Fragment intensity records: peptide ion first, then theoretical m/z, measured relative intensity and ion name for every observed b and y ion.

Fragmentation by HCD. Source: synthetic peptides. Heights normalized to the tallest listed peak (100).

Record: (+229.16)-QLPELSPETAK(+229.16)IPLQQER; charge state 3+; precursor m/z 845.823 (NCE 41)
175.119=18 "y1"
304.162=3 "y2"
358.229=100 "b1"
432.220=3 "y3"
471.313=44 "b2"
560.279=3 "y4"
620.882=2 "y8 2+"
656.401=2 "y9 2+"
673.363=2 "y5"
697.408=17 "b4"
706.925=4 "y10 2+"
770.416=29 "y6"
810.492=6 "b5"
819.972=7 "y12 2+"
826.985=4 "b11 2+"
863.488=2 "y13 2+"
883.500=7 "y7"
897.524=6 "b6"
920.031=1 "y14 2+"
1033.078=3 "y16 2+"
1123.620=1 "b8"
1240.757=2 "y8"
1311.795=2 "y9"
1412.842=1 "y10"
1638.938=2 "y12"

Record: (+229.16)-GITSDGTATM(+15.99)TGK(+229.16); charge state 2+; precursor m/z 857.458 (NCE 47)
287.192=100 "b1"
376.276=19 "y1"
400.276=46 "b2"
433.297=71 "y2"
501.323=27 "b3"
534.345=22 "y3"
588.355=11 "b4"
703.382=49 "b5"
760.404=12 "b6"
861.452=13 "b7"
932.489=6 "b8"
1033.536=5 "b9"

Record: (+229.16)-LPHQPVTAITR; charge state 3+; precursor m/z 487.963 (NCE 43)
175.119=16 "y1"
276.167=4 "y2"
289.187=8 "b3 2+"
343.254=100 "b1"
353.216=8 "b4 2+"
379.232=2 "y7 2+"
389.251=4 "y3"
440.307=24 "b2"
443.261=1 "y8 2+"
460.288=6 "y4"
561.336=17 "y5"
577.366=19 "b3"
660.404=7 "y6"
705.424=1 "b4"
757.457=17 "y7"

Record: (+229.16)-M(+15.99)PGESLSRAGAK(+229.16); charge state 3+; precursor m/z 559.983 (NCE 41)
366.240=5 "y5 2+"
376.276=20 "y1"
377.206=15 "b1"
409.756=3 "y6 2+"
447.313=12 "y2"
466.298=6 "y7 2+"
504.334=43 "y3"
509.814=30 "y8 2+"
531.280=1 "b3"
574.335=3 "y9 2+"
575.371=46 "y4"
602.846=7 "y10 2+"
651.372=100 "y11 2+"
660.322=5 "b4"
747.354=5 "b5"
818.505=2 "y6"
1018.621=1 "y8"
1103.572=2 "b8"

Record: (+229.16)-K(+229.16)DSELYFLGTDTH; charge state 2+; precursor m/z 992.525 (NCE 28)
156.077=56 "y1"
257.124=49 "y2"
372.151=18 "y3"
473.199=12 "y4"
530.221=52 "y5"
587.428=8 "b1"
597.842=13 "b6 2+"
643.305=26 "y6"
671.376=27 "b7 2+"
702.455=30 "b2"
727.918=24 "b8 2+"
756.429=15 "b9 2+"
789.487=2 "b3"
790.373=21 "y7"
806.953=11 "b10 2+"
864.466=100 "b11 2+"
914.990=70 "b12 2+"
918.530=13 "b4"
953.436=9 "y8"
1031.614=14 "b5"
1066.520=4 "y9"
1194.677=23 "b6"
1282.595=9 "y11"
1341.745=21 "b7"
1454.830=21 "b8"
1511.851=5 "b9"
1612.899=4 "b10"
1727.926=9 "b11"
1828.973=4 "b12"

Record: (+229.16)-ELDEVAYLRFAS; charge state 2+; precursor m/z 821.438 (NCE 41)
106.050=2 "y1"
324.155=4 "y3"
359.213=78 "b1"
472.297=21 "b2"
480.257=12 "y4"
587.324=89 "b3"
593.341=9 "y5"
659.864=24 "b9 2+"
716.366=100 "b4"
733.398=7 "b10 2+"
756.404=9 "y6"
768.917=5 "b11 2+"
815.435=75 "b5"
827.441=14 "y7"
886.472=98 "b6"
926.509=20 "y8"
1049.535=23 "b7"
1055.552=41 "y9"
1162.619=5 "b8"
1170.579=10 "y10"
1283.663=13 "y11"

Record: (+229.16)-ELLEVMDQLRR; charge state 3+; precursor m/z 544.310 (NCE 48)
166.114=2 "y2 2+"
175.119=100 "y1"
222.656=4 "y3 2+"
286.685=42 "y4 2+"
331.220=29 "y2"
344.198=4 "y5 2+"
359.213=94 "b1"
409.719=3 "y6 2+"
444.304=24 "y3"
459.253=6 "y7 2+"
472.297=95 "b2"
523.774=1 "y8 2+"
572.363=6 "y4"
580.316=2 "y9 2+"
585.381=47 "b3"
636.858=2 "y10 2+"
714.424=44 "b4"
813.492=5 "b5"
818.430=1 "y6"
1059.559=2 "b7"

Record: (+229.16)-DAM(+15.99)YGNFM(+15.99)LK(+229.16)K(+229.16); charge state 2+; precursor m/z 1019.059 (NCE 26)
345.197=32 "b1"
376.276=35 "y1"
416.234=16 "b2"
563.270=21 "b3"
656.397=5 "y7 2+"
726.333=16 "b4"
733.534=18 "y2"
737.928=7 "y8 2+"
811.446=5 "y9 2+"
831.425=21 "b10 2+"
846.618=12 "y3"
846.965=100 "y10 2+"
897.397=9 "b6"
993.653=7 "y4"
1044.466=9 "b7"
1140.722=9 "y5"
1191.501=6 "b8"
1254.764=4 "y6"
1304.585=8 "b9"
1311.786=19 "y7"
1474.849=8 "y8"
1661.843=9 "b10"
1692.922=8 "y10"

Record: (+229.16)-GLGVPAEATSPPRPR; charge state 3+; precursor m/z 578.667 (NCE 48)
175.119=16 "y1"
263.166=2 "y4 2+"
272.172=18 "y2"
287.192=17 "b1"
311.693=12 "y5 2+"
355.209=3 "y6 2+"
400.276=21 "b2"
405.733=2 "y7 2+"
441.251=2 "y8 2+"
457.297=100 "b3"
525.326=7 "y4"
556.366=91 "b4"
589.817=2 "y11 2+"
622.378=9 "y5"
653.418=2 "b5"
709.410=4 "y6"
724.456=11 "b6"
810.458=2 "y7"
853.498=4 "b7"
881.495=2 "y8"
1178.628=1 "y11"

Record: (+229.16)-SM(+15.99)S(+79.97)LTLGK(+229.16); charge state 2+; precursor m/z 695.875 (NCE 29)
317.202=36 "b1"
376.276=34 "y1"
433.297=100 "y2"
464.238=25 "b2"
546.381=65 "y3"
631.236=4 "b3"
760.513=91 "y5"
845.368=5 "b5"
927.511=7 "y6"
1015.473=4 "b7"

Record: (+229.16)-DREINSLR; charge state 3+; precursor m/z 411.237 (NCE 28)
175.119=79 "y1"
245.143=4 "y4 2+"
251.153=41 "b2 2+"
288.203=9 "y2"
315.674=25 "b3 2+"
345.197=30 "b1"
372.216=5 "b4 2+"
375.235=32 "y3"
429.238=27 "b5 2+"
444.257=54 "y7 2+"
472.754=100 "b6 2+"
489.278=70 "y4"
529.296=66 "b7 2+"
602.362=17 "y5"
731.405=10 "y6"
944.500=4 "b6"